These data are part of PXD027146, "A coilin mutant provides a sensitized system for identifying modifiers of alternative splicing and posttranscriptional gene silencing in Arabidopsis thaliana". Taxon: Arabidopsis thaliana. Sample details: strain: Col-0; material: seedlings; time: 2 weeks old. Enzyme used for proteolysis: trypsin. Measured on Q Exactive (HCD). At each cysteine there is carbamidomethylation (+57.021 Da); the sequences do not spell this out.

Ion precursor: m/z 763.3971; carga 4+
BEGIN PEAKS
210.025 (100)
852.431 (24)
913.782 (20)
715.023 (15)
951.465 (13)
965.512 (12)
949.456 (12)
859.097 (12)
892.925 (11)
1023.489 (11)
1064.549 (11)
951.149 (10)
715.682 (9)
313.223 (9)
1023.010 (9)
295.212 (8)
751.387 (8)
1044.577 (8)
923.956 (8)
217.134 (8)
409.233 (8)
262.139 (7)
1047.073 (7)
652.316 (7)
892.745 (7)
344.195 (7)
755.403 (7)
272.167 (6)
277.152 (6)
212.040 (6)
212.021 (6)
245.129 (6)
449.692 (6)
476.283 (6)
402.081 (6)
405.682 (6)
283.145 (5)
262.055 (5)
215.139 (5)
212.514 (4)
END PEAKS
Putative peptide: AKLYFDSVGHYSRPDVLHLTVNEHPR, very likely, 90%
Modifications: none
Chemical formula: C138H208N40O39
Precursor error: +2.3 ppm
Intensity explained: 27%
Bond coverage: 9 of 25
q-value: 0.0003
Explained peaks: y2 = 272.167; b3-H2O = 295.212; b3 = 313.223; y3 = 409.233; b4 = 476.283; y5 = 652.316; y6 = 751.387; y13-NH3++ = 755.403; y7 = 852.431; y22+++ = 859.097; y24+++ = 951.149; y8 = 965.512